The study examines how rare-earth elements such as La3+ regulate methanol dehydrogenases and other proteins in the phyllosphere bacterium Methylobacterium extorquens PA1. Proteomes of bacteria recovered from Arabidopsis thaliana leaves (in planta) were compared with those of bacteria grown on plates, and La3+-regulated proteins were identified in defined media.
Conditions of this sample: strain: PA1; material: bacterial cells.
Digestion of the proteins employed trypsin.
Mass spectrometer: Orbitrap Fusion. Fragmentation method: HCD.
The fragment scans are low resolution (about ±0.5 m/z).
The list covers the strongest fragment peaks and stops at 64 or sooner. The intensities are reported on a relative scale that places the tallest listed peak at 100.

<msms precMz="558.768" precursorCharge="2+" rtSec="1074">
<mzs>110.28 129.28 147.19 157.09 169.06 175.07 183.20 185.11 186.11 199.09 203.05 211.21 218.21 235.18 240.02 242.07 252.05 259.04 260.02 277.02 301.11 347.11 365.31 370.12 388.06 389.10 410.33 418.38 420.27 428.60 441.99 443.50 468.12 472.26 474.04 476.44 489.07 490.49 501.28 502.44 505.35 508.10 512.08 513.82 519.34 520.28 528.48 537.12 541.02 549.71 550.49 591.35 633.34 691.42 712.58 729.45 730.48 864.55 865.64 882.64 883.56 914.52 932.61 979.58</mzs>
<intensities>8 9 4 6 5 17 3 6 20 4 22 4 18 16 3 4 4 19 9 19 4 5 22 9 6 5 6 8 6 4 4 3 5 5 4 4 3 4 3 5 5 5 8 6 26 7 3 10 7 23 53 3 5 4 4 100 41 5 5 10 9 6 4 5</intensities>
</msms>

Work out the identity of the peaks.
{"347.11": "y3 +GDR", "418.38": "y4 +A", "519.34": "y5 +T", "729.45": "y7 +PI", "365.31": "y7^2", "203.05": "b2 +SD", "388.06": "b4 +GQ", "157.09": "y1-H2O", "501.28": "y5-H2O", "185.11": "b2-H2O", "242.07": "b3-H2O", "370.12": "b4-H2O", "468.12": "b5-NH3", "175.07": "y1 or a2", "549.71": "parent-H2O^2", "520.28": "y5 iso1", "730.48": "y7 iso1"}

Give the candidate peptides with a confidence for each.
SDGQPITAGDR - confident, 99%

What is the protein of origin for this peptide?
Gamma carbonic anhydrase family protein (KEC54_08705, A0A2N9AUV5), residues 49 to 59.